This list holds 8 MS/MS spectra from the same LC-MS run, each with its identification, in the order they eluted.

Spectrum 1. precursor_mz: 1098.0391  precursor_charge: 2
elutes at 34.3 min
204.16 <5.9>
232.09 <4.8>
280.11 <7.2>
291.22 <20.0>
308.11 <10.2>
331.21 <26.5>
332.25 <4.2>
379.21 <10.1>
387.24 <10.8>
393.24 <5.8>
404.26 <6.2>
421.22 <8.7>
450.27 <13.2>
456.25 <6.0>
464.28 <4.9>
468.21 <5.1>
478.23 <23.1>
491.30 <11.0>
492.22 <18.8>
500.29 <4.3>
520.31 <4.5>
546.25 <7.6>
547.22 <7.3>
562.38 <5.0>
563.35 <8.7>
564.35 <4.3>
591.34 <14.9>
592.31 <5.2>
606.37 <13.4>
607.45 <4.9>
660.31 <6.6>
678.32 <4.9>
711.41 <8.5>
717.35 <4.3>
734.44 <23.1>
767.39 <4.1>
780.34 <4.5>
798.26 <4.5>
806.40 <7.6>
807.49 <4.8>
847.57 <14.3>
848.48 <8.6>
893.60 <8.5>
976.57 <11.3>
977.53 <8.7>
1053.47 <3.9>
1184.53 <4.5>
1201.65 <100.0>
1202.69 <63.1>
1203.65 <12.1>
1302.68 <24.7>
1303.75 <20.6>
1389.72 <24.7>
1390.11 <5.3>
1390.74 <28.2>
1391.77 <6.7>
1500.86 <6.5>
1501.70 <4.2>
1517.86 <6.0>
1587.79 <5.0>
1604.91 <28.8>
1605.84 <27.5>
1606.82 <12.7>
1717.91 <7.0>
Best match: VAC[Carbamidomethyl]FISQSTPQEIQDSISGK
Estimated confidence: 0.99
Modified residues: carbamidomethylation on C3; Mass error: +2.8 ppm; Bonds covered: 15 of 19; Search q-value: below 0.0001; Taxon: Nitrosopumilus maritimus
Annotation:
m/z 204.16: y2
m/z 291.22: y3
m/z 331.21: b3
m/z 387.24: y4-NH3
m/z 404.26: y4
m/z 450.27: a4
m/z 478.23: b4
m/z 491.30: y5
m/z 563.35: a5
m/z 591.34: b5
m/z 592.31: b5+i
m/z 606.37: y6
m/z 607.45: y6+i
m/z 660.31: b6-H2O
m/z 678.32: b6
m/z 717.35: y7-NH3
m/z 734.44: y7
m/z 806.40: b7
m/z 807.49: b7+i
m/z 847.57: y8
m/z 848.48: y8+i
m/z 893.60: b8
m/z 976.57: y9
m/z 1184.53: y11-NH3
m/z 1201.65: y11
m/z 1202.69: y11+i
m/z 1302.68: y12
m/z 1303.75: y12+i
m/z 1389.72: y13
m/z 1500.86: y14-NH3
m/z 1501.70: y14-NH3+i
m/z 1517.86: y14
m/z 1587.79: y15-NH3
m/z 1604.91: y15
m/z 1605.84: y15+i
m/z 1717.91: y16

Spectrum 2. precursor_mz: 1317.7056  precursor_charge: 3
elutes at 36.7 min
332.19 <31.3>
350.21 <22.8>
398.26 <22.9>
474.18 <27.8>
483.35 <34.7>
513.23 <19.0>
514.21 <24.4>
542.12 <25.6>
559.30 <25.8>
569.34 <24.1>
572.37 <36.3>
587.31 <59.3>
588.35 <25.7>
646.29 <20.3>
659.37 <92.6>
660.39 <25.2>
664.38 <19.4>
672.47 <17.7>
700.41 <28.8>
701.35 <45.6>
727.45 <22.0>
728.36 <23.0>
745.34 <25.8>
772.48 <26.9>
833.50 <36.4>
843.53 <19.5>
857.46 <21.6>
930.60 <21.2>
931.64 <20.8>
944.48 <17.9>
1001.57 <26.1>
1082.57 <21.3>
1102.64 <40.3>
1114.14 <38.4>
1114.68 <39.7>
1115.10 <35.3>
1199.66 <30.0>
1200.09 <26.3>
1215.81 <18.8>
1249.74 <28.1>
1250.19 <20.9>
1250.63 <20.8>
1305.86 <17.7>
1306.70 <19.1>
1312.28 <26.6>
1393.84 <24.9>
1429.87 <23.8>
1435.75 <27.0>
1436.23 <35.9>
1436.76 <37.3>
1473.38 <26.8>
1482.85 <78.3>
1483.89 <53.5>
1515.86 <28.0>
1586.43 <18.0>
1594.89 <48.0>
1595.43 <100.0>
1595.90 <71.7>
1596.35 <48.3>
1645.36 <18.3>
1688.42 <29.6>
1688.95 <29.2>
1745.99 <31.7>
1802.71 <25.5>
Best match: VYSINSVGTSSASSIATVKPESTTTPVALTASAISPSQIK
Estimated confidence: 0.90
Modified residues: none; Mass error: +5.4 ppm; Bonds covered: 15 of 39; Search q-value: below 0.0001; Taxon: Nitrosopumilus maritimus
Annotation:
m/z 332.19: b3-H2O
m/z 350.21: b3
m/z 559.30: b5-H2O
m/z 572.37: y5
m/z 646.29: b6-H2O
m/z 659.37: y6
m/z 660.39: y6+i
m/z 664.38: b6
m/z 727.45: b15^2
m/z 745.34: b7-H2O
m/z 772.48: y7
m/z 833.50: y25^3
m/z 843.53: y8
m/z 930.60: y9
m/z 1001.57: y10 or y20^2
m/z 1102.64: y11
m/z 1114.14: y22^2
m/z 1215.81: y12
m/z 1249.74: y25^2
m/z 1306.70: y26^2
m/z 1435.75: b15-H2O
m/z 1436.76: b15-NH3
m/z 1482.85: y15
m/z 1483.89: y15+i
m/z 1515.86: y31^2
m/z 1594.89: y33^2

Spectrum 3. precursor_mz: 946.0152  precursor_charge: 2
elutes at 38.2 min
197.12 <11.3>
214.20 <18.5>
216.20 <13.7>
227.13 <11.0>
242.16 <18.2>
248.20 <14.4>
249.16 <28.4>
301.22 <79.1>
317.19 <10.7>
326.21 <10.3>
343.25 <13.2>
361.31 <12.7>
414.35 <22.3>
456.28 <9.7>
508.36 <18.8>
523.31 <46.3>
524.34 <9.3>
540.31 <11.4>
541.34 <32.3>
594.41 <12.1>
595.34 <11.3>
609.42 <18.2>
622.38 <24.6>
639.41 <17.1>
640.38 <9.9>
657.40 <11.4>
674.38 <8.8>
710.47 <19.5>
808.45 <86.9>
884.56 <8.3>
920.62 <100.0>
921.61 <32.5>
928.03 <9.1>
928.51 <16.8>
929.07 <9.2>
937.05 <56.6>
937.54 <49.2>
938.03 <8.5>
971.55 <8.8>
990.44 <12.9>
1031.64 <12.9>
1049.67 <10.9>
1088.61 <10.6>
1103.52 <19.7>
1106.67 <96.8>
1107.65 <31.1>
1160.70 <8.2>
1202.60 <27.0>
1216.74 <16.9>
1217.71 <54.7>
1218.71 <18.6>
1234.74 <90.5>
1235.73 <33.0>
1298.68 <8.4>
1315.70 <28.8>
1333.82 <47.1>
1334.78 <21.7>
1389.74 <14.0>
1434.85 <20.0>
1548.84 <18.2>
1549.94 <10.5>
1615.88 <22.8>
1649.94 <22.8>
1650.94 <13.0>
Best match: QLTNTVQGEPLTTFLTK
Estimated confidence: 0.99
Modified residues: none; Mass error: +3.2 ppm; Bonds covered: 13 of 16; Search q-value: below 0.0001; Taxon: Nitrosopumilus maritimus
Annotation:
m/z 214.20: a2
m/z 242.16: b2
m/z 248.20: y2
m/z 326.21: b3-NH3
m/z 343.25: b3
m/z 361.31: y3
m/z 508.36: y4
m/z 540.31: b5-H2O
m/z 541.34: b5-NH3
m/z 609.42: y5
m/z 639.41: b6-H2O
m/z 657.40: b6
m/z 710.47: y6
m/z 920.62: y8
m/z 921.61: y8+i
m/z 937.05: parent-H2O^2
m/z 971.55: b9
m/z 1031.64: y9-H2O
m/z 1049.67: y9
m/z 1088.61: y10-H2O
m/z 1106.67: y10
m/z 1107.65: y10+i
m/z 1216.74: y11-H2O
m/z 1217.71: y11-NH3
m/z 1218.71: y11-NH3+i
m/z 1234.74: y11
m/z 1235.73: y11+i
m/z 1333.82: y12
m/z 1334.78: y12+i
m/z 1434.85: y13
m/z 1548.84: y14
m/z 1549.94: y14+i
m/z 1615.88: a15
m/z 1649.94: y15
m/z 1650.94: y15+i

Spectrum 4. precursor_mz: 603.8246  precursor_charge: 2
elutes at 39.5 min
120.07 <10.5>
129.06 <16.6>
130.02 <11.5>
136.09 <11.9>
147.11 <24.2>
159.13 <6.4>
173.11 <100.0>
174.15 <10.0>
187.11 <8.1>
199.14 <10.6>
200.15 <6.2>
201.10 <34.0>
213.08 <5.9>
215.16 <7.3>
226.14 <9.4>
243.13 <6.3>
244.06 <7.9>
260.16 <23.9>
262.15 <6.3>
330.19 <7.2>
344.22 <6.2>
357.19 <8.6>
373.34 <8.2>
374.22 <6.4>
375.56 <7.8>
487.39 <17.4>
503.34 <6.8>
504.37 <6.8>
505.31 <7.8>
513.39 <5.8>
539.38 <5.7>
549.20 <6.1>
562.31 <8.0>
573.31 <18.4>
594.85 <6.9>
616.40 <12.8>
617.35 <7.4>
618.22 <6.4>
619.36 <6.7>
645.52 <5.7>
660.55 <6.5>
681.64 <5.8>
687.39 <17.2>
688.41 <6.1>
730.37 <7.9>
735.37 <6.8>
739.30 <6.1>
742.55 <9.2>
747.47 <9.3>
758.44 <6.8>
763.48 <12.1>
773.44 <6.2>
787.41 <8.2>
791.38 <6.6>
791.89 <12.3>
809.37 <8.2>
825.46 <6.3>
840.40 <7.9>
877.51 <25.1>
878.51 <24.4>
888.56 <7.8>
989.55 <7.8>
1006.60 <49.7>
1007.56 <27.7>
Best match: SLENFENLLK
Estimated confidence: 0.99
Modified residues: none; Mass error: +4.5 ppm; Bonds covered: 8 of 9; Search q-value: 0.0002; Taxon: Nitrosopumilus maritimus
Annotation:
m/z 120.07: imm F
m/z 129.06: y1-H2O
m/z 147.11: y1
m/z 173.11: a2
m/z 201.10: b2
m/z 243.13: y2-NH3
m/z 260.16: y2
m/z 330.19: b3
m/z 373.34: y3
m/z 487.39: y4
m/z 573.31: b5-H2O
m/z 594.85: parent-H2O^2
m/z 616.40: y5
m/z 763.48: y6
m/z 877.51: y7
m/z 989.55: y8-NH3
m/z 1006.60: y8
m/z 1007.56: y8+i

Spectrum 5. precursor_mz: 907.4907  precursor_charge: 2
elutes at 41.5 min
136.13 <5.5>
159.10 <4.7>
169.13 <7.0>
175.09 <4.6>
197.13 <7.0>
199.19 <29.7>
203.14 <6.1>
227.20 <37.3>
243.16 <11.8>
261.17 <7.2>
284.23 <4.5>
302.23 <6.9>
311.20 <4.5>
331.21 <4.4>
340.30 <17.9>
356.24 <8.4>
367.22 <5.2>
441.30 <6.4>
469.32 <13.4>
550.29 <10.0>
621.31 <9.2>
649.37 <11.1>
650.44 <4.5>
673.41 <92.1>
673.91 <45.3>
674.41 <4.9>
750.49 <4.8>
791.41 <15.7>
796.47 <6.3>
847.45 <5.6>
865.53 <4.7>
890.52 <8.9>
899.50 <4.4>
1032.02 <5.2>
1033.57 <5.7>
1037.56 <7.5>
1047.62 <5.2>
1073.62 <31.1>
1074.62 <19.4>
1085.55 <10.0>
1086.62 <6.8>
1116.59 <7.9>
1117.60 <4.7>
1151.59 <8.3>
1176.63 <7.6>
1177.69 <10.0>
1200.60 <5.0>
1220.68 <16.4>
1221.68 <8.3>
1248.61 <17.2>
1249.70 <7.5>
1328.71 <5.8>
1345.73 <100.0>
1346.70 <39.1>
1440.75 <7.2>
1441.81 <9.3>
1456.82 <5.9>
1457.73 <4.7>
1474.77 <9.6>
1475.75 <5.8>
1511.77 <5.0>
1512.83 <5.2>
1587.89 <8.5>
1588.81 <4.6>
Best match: LIIEPPNFVGLASSDNK
Estimated confidence: 0.99
Modified residues: none; Mass error: +2.6 ppm; Bonds covered: 11 of 16; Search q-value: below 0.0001; Taxon: Nitrosopumilus maritimus
Annotation:
m/z 199.19: a2
m/z 227.20: b2
m/z 243.16: y2-H2O
m/z 261.17: y2
m/z 340.30: b3
m/z 441.30: a4
m/z 469.32: b4
m/z 550.29: y5
m/z 621.31: y6
m/z 673.41: y13^2
m/z 791.41: y8
m/z 890.52: y9
m/z 1037.56: y10
m/z 1151.59: y11
m/z 1176.63: b11-NH3
m/z 1248.61: y12
m/z 1249.70: y12+i
m/z 1328.71: y13-NH3
m/z 1345.73: y13
m/z 1346.70: y13+i
m/z 1456.82: y14-H2O
m/z 1474.77: y14
m/z 1475.75: y14+i
m/z 1587.89: y15
m/z 1588.81: y15+i

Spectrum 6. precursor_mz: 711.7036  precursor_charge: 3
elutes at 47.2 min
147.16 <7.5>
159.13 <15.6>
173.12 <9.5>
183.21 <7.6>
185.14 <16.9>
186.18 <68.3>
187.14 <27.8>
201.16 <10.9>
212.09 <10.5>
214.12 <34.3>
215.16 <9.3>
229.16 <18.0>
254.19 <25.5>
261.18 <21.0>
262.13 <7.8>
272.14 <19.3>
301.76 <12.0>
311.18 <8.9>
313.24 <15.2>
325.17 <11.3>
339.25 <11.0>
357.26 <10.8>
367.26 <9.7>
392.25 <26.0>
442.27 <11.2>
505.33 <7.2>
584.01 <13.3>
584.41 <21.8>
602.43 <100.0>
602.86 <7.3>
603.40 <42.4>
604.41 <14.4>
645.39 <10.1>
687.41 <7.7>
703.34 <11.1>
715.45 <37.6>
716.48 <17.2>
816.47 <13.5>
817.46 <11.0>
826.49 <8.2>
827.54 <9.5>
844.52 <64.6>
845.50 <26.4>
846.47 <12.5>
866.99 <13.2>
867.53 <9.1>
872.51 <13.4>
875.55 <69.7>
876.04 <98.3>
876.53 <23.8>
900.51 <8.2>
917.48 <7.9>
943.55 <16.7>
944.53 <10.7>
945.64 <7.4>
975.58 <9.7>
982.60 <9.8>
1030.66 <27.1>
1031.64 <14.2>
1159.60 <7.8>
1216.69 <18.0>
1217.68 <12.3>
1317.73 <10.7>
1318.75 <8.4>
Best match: NVVEFNLTGESVELPIMGGK
Estimated confidence: 0.99
Modified residues: none; Mass error: +3.1 ppm; Bonds covered: 16 of 19; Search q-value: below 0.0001
Annotation:
m/z 147.16: y1
m/z 186.18: a2 or y2-H2O
m/z 214.12: b2
m/z 261.18: y3
m/z 301.76: y6^2
m/z 313.24: b3
m/z 392.25: y4
m/z 442.27: b4
m/z 505.33: y5
m/z 584.41: y6-H2O
m/z 602.43: y6
m/z 645.39: b12^2
m/z 703.34: b6
m/z 715.45: y7
m/z 716.48: y7+i
m/z 816.47: b7
m/z 826.49: y8-H2O
m/z 844.52: y8
m/z 845.50: y8+i
m/z 900.51: b8-NH3
m/z 917.48: b8
m/z 943.55: y9
m/z 944.53: y9+i
m/z 1030.66: y10
m/z 1031.64: y10+i
m/z 1159.60: y11
m/z 1216.69: y12
m/z 1217.68: y12+i
m/z 1317.73: y13
m/z 1318.75: y13+i

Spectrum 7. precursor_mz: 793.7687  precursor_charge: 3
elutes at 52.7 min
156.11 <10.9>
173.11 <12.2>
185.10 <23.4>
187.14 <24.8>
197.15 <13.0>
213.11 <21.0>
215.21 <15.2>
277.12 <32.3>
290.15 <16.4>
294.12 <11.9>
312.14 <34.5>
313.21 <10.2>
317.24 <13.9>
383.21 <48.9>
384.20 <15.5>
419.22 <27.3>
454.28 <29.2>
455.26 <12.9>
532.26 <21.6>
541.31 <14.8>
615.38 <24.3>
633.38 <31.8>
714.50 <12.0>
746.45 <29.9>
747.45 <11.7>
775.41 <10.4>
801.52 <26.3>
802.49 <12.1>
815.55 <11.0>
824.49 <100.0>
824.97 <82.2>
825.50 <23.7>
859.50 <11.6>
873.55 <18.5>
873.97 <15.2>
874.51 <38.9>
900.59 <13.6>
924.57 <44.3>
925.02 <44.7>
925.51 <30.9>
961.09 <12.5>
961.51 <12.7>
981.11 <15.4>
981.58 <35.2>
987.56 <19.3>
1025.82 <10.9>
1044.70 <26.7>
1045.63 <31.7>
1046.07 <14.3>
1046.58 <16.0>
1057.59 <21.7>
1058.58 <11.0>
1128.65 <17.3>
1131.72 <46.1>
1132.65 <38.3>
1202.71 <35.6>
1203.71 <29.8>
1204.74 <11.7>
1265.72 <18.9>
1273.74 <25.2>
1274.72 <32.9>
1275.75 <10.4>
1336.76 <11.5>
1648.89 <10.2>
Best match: AAFEITVPTIAHAALGGEIEQLK
Estimated confidence: 0.90
Modified residues: none; Mass error: -0.1 ppm; Bonds covered: 11 of 22; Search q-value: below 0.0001; Taxon: Nitrosopumilus maritimus
Annotation:
m/z 290.15: b3
m/z 419.22: b4
m/z 532.26: b5
m/z 615.38: b6-H2O
m/z 633.38: b6 or y12^2
m/z 714.50: b7-H2O
m/z 746.45: y21^3
m/z 815.55: y16-H2O^2
m/z 824.49: y16^2
m/z 873.55: y8
m/z 873.97: y17^2
m/z 924.57: y18^2
m/z 981.11: y19^2
m/z 987.56: b20-H2O^2
m/z 1045.63: y20^2
m/z 1057.59: y10
m/z 1058.58: y10+i
m/z 1128.65: y11
m/z 1265.72: y12
m/z 1336.76: y13

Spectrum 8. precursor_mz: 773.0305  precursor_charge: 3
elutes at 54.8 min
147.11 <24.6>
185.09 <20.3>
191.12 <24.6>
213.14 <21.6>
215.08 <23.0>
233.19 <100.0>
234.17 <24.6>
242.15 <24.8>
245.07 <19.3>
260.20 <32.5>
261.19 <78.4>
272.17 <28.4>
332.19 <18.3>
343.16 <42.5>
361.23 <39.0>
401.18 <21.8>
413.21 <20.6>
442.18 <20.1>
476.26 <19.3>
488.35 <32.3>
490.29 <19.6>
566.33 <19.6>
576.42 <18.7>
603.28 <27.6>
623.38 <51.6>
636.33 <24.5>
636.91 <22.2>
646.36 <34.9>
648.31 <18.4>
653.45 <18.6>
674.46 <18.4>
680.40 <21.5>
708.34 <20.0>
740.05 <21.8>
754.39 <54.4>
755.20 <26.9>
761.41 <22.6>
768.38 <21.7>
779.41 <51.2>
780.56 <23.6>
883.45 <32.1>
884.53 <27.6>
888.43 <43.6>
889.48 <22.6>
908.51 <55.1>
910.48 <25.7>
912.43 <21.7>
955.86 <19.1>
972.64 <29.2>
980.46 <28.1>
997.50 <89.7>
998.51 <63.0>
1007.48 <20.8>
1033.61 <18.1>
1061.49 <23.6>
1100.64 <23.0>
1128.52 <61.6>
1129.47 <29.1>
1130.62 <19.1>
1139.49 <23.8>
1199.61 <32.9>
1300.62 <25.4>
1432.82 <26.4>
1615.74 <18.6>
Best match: IFAGVDVADETAMNEMFDTLK
Estimated confidence: 0.99
Modified residues: none; Mass error: +1.8 ppm; Bonds covered: 17 of 20; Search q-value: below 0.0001; Taxon: Nitrosopumilus maritimus
Annotation:
m/z 147.11: y1
m/z 233.19: a2
m/z 242.15: y2-H2O
m/z 260.20: y2
m/z 261.19: b2
m/z 332.19: b3
m/z 361.23: y3
m/z 442.18: y7^2
m/z 476.26: y4
m/z 488.35: b5
m/z 603.28: b6
m/z 623.38: y5
m/z 754.39: y6
m/z 755.20: y6+i
m/z 883.45: y7
m/z 888.43: b9
m/z 889.48: b9+i
m/z 912.43: b17-H2O^2
m/z 980.46: y8-NH3
m/z 997.50: y8
m/z 998.51: y8+i
m/z 1128.52: y9
m/z 1129.47: y9+i
m/z 1199.61: y10
m/z 1300.62: y11
m/z 1615.74: y14

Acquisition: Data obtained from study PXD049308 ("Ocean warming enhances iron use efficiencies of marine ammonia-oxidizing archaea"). Sampled organism(s): Nitrosopumilus maritimus SCM1. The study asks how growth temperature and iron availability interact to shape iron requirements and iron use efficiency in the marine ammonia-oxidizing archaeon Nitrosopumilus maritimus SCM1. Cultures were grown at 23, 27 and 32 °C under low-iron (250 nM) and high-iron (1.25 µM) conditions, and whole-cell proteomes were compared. Sample conditions: strain: SCM1; material: whole cells; medium: trace metal clean medium with 1 mM ammonia. The proteins had been digested by trypsin. Instrument for these spectra: Orbitrap Fusion. Low-resolution MS/MS; allow 0.5 m/z on fragment masses.